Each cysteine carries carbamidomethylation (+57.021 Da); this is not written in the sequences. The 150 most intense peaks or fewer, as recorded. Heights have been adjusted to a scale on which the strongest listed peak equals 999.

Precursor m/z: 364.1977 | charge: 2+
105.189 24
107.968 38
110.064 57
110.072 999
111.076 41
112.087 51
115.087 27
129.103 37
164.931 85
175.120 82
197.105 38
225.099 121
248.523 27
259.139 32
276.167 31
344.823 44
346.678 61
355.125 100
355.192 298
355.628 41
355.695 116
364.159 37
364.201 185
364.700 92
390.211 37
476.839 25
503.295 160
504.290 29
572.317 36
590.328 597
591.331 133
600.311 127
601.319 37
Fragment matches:
175.120,y1
390.211,y4
503.295,y5
590.328,y6
225.099,b2
572.317,y6-H2O
197.105,a2
355.192,precursor-H2O++
110.072,imm. H
112.087,imm. R-NH3
111.076,imm. H isotope
355.695,precursor-H2O++ isotope
591.331,y6 isotope
Peptide call: HSLASGR (0.95)
Formula: C29H50N12O10
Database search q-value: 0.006
Measured neutral mass: 726.381 Da

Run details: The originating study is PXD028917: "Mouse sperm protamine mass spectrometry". This sample is of Mus musculus origin. The study looks for post-translational modifications on mouse protamine 1 to begin to understand the role of conserved non-arginine residues in sperm DNA compaction. Acid-extracted sperm protein was gel-separated, and the protamine band was digested with three different proteases, each analysed separately by LC-MS/MS. Recorded for this sample: material: sperm; extract: acid-extracted protein, gel band of protamine 1 and 2. The protease used was trypsin. The instrument was Q Exactive.